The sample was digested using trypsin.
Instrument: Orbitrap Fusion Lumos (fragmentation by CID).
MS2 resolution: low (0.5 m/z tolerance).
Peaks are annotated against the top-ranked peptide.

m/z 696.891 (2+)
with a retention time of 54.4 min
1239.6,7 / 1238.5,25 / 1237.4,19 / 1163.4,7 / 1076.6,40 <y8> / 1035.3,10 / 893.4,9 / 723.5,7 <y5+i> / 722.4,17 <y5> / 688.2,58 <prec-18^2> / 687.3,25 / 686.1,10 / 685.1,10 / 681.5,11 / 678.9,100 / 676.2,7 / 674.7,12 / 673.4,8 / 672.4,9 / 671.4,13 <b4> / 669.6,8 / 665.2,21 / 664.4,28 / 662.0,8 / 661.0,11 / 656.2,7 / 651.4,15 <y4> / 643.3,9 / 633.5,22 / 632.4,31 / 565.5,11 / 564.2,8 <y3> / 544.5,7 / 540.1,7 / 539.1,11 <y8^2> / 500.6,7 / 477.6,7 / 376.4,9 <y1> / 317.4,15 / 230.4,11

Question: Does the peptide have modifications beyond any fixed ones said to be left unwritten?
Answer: Yes. To report: a TMT 6/10/11-plex tag on the N-terminus and a TMT 6/10/11-plex tag on K9.

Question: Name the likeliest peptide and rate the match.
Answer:
1. [+229.1629]-SPQEASSTK[+229.1629], near certain, 99%

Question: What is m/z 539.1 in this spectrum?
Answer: The peak at m/z 539.1 is assigned to y8^2, which represents the last 8 residues (PQEASSTK), charge 2+.

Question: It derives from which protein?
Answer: Protein lin-28 homolog B (LIN28B, Q6ZN17), residues 221 to 229.

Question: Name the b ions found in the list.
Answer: b4.